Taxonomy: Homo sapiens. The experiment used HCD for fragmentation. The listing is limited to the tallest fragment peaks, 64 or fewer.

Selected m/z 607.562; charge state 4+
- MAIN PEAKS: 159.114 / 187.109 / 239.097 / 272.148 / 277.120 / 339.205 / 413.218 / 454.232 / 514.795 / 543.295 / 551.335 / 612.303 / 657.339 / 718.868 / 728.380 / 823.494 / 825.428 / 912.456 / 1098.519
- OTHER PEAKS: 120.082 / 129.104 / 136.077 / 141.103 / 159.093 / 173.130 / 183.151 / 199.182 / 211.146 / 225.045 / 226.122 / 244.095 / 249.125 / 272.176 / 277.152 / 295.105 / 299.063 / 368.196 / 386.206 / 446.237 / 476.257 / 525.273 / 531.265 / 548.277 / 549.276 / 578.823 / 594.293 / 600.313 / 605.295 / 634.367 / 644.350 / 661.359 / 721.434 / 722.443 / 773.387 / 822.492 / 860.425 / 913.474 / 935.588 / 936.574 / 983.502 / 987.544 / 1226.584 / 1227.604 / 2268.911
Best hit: SVGAAYLESLPLQDASPAGGPSSPR [99%]
Mods: none | Matched intensity: 65% | From protein: Tumor necrosis factor receptor superfamily member 8 (TNFRSF8, P28908) | Taxon: Homo sapiens
Ion assignments: y2+ = 272.176, y4+ = 446.237, y5+ = 543.295, y5++ = 272.148, y6+ = 600.313, y7+ = 657.339, y8+ = 728.380, y9+ = 825.428, y9++ = 413.218, y10+ = 912.456, y11+ = 983.502, y12+ = 1098.519, y13+ = 1226.584, y15++ = 718.868, b2+ = 187.109, b5+ = 386.206, b6+ = 549.276, y5-H2O+ = 525.273, y13-NH3++ = 605.295, b3-H2O+ = 226.122, b5-H2O+ = 368.196, b6-H2O+ = 531.265, b7-H2O+ = 644.350, b8-H2O+ = 773.387, b9-H2O+ = 860.425, a2+ = 159.114, int(LP-CO) = 183.151, int(LP) = 211.146, int(QD) = 244.095, int(PLQ) = 339.205, int(PLQD) = 454.232, int(PLQDAS) = 612.303, imm Y = 136.077